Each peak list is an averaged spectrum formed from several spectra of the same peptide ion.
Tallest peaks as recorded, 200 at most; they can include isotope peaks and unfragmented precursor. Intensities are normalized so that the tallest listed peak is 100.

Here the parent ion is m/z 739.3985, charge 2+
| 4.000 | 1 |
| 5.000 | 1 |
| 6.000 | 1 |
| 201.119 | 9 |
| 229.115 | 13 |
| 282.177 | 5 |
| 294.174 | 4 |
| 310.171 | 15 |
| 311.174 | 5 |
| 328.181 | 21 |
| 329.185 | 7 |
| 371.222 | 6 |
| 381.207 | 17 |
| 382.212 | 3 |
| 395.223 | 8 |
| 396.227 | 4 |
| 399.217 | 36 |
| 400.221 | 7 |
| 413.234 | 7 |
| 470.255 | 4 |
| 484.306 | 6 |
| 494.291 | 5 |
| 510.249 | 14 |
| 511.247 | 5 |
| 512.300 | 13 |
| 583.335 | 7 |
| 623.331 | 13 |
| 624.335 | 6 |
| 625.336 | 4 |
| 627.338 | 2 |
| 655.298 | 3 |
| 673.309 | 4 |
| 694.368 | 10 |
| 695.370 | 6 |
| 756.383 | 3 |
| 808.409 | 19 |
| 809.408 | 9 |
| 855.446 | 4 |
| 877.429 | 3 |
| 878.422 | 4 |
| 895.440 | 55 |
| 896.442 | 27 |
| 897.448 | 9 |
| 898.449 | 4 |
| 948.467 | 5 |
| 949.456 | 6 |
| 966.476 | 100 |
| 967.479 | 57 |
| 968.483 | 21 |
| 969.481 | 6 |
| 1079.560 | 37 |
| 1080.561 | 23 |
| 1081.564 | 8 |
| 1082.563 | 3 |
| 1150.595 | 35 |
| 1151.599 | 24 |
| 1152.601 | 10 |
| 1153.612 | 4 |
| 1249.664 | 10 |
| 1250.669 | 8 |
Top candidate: EVVAIASNALDTFK - secure, 99%
Modifications: none
Matched intensity: 96%
Bonds covered: 11 of 13
Annotated peaks: 201.119: a2; 229.115: b2; 294.174: y2; 310.171: b3-H2O; 311.174: b3-H2O iso1; 328.181: b3; 329.185: b3 iso1; 371.222: a4; 381.207: b4-H2O; 382.212: b4-H2O iso1; 395.223: y3; 396.227: y3 iso1; 399.217: b4; 400.221: b4 iso1; 484.306: a5; 494.291: b5-H2O; 510.249: y4; 511.247: y4 iso1; 512.300: b5; 583.335: b6; 623.331: y5; 624.335: y5 iso1; 625.336: y5 iso2; 694.368: y6; 695.370: y6 iso1; 808.409: y7; 809.408: y7 iso1; 855.446: b9; 877.429: y8-H2O; 878.422: y8-NH3; 895.440: y8; 896.442: y8 iso1; 897.448: y8 iso2; 898.449: y8 iso3; 948.467: y9-H2O; 949.456: y9-NH3; 966.476: y9; 967.479: y9 iso1; 968.483: y9 iso2; 969.481: y9 iso3; 1079.560: y10; 1080.561: y10 iso1; 1081.564: y10 iso2; 1082.563: y10 iso3; 1150.595: y11; 1151.599: y11 iso1; 1152.601: y11 iso2; 1153.612: y11 iso3; 1249.664: y12; 1250.669: y12 iso1

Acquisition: Source organism: Zea mays. Fragmented by CID.